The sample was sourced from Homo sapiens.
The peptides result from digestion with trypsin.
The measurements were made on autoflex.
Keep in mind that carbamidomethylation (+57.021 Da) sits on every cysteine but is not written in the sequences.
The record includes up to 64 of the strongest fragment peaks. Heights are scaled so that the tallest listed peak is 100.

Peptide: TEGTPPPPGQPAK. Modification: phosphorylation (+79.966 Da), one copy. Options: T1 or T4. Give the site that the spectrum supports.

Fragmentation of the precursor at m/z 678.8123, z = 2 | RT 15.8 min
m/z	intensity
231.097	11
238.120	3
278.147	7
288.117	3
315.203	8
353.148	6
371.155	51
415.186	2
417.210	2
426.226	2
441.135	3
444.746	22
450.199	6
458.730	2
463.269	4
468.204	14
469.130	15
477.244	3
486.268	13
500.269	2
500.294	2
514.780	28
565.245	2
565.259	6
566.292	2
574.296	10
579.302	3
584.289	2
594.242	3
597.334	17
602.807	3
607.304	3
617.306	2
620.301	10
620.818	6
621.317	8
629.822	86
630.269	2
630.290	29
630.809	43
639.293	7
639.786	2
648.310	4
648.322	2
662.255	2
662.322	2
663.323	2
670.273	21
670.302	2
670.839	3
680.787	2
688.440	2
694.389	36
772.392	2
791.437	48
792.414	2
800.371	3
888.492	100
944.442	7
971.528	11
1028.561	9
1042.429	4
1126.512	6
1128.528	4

The ions b2 at 231.097, b3 at 288.117 and y11 at 1126.512 fit T4 and not T1. The site is T4, and the peptide is written TEGT[Phospho]PPPPGQPAK.

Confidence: 0.99
Annotation: 231.097 is b2; 288.117 is b3; 315.203 is y3; 371.155 is b4-H3PO4; 426.226 is y4-NH3; 441.135 is a4; 444.746 is y9^2; 468.204 is b5-H3PO4; 469.130 is b4; 477.244 is internal PPPGQ; 486.268 is y10-H3PO4^2; 514.780 is y11-H3PO4^2; 565.259 is b6-H3PO4; 574.296 is internal PPPPGQ; 579.302 is y12-H3PO4^2; 597.334 is y6; 629.822 is precursor-H3PO4^2; 662.322 is b7-H3PO4; 670.302 is precursor-NH3^2; 694.389 is y7; 791.437 is y8; 888.492 is y9; 944.442 is b10-H3PO4; 971.528 is y10-H3PO4; 1028.561 is y11-H3PO4; 1042.429 is b10; 1126.512 is y11